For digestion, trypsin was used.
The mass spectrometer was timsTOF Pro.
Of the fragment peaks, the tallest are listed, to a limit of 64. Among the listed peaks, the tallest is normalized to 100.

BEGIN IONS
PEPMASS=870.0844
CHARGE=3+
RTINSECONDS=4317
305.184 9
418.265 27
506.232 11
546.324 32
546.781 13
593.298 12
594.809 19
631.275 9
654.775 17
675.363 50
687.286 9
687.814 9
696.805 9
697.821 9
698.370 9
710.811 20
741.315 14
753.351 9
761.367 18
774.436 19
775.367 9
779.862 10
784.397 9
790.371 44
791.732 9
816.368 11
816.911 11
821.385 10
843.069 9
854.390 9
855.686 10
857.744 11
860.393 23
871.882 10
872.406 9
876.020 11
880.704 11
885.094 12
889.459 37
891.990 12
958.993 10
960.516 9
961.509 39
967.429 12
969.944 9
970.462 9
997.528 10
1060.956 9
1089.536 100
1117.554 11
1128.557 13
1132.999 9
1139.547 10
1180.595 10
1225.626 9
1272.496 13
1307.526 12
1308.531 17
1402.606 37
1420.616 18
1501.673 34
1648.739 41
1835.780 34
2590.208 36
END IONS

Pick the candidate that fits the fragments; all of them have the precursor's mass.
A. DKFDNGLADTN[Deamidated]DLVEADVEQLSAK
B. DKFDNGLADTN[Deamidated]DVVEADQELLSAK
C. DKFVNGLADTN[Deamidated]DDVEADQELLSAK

It is A, DKFDNGLADTN[Deamidated]DLVEADVEQLSAK.

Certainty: good
What each peak is: 305.184 = y3+, 418.265 = y4+, 546.324 = y5+, 675.363 = y6+, 774.436 = y7+, 889.459 = y8+, 960.516 = y9+, 1089.536 = y10+, 594.809 = y11++, 816.911 = y15++, 506.232 = b4+, 790.371 = b7+, 1307.526 = b12+, 1420.616 = b13+, 710.811 = b13++, 1648.739 = b15+, 860.393 = b16++, 967.429 = b18++, 1402.606 = b13-H2O+, 1501.673 = b14-H2O+, 816.368 = b15-NH3++, 1308.531 = b12+ iso1